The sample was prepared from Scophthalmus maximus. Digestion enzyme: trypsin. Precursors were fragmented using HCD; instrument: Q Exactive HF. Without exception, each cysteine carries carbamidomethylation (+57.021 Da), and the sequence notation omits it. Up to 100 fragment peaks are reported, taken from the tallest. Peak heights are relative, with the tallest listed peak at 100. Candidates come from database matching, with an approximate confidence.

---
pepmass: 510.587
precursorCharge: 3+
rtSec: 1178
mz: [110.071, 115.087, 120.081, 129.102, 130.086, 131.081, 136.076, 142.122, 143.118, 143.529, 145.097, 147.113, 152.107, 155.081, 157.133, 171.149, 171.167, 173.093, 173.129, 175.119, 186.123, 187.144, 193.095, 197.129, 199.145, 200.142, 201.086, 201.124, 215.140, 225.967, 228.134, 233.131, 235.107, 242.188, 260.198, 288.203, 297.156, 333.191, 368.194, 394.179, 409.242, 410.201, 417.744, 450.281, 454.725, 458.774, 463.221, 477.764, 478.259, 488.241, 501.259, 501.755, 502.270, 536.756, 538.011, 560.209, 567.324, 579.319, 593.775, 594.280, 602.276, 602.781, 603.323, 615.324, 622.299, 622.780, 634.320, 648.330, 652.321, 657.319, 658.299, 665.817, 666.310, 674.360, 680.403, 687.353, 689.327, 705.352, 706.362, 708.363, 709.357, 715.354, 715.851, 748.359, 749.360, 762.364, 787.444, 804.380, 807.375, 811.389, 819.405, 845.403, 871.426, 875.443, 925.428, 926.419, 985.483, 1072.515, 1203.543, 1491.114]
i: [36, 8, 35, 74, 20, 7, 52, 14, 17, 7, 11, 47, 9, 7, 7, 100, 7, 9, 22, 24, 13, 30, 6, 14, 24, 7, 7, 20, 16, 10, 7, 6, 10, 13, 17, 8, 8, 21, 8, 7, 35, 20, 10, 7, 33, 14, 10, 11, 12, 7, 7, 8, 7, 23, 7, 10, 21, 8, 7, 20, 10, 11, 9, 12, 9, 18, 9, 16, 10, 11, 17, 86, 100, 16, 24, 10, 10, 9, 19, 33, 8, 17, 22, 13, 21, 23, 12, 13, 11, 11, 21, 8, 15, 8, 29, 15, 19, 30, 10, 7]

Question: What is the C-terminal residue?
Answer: K, lysine.

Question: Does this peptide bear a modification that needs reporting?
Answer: None.

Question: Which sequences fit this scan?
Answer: VVGAMSNYEEFRK
ID confidence: 99%

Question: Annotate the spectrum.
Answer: [(666.310, "y11 2+"), (171.149, "a2"), (129.102, "y1-H2O"), (136.076, "immonium Y"), (147.113, "y1"), (120.081, "immonium F"), (708.363, "y5"), (1072.515, "y8"), (199.145, "b2"), (536.756, "y8 2+"), (715.851, "y12 2+"), (130.086, "y1-NH3"), (985.483, "y7"), (871.426, "y6"), (804.380, "b8-H2O"), (602.781, "y9 2+ isotope"), (602.276, "y9 2+"), (1203.543, "y9"), (579.319, "y4"), (593.775, "y9-NH3 2+"), (450.281, "y3"), (228.134, "int(VGA)")]

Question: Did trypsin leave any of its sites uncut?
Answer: 1 altogether: after R12.

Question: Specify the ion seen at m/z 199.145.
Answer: The peak at m/z 199.145 is the ion b2, which here means the first 2 residues (VV), charge 1+.